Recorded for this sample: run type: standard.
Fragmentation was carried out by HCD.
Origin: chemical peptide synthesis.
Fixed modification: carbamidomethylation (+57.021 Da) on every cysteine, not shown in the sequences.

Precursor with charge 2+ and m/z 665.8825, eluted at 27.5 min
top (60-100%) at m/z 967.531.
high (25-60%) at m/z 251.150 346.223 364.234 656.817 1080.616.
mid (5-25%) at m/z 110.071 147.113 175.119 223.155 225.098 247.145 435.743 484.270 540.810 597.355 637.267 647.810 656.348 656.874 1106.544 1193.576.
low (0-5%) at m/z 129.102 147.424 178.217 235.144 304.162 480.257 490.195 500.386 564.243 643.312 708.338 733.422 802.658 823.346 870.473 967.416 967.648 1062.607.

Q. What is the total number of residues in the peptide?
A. Residue count: 12.

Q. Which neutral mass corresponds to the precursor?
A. Neutral mass: 1329.750 Da; formula: (m/z − 1.00728) × 2.

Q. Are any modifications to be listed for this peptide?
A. The answer is no.

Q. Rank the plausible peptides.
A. HLLPHSGITSLR
P(correct): 99%

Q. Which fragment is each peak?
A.
mz,ion
175.119,y1
733.422,y7
870.473,y8
435.743,y8^2
967.531,y9
484.270,y9^2
1080.616,y10
540.810,y10^2
597.355,y11^2
251.150,b2
364.234,b3
1062.607,y10-H2O
346.223,b3-H2O
223.155,a2
656.874,precursor-H2O^2
225.098,int. HS
110.071,Imm-H

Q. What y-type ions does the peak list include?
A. y1, y7, y8, y9, y10 and y11.

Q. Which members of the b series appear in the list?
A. b2 and b3.

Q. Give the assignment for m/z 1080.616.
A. The peak at m/z 1080.616 is y10: the last 10 residues (LPHSGITSLR), charge 1+.

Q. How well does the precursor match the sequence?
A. m/z calculated: 665.8831. Resulting error: -1.0 ppm.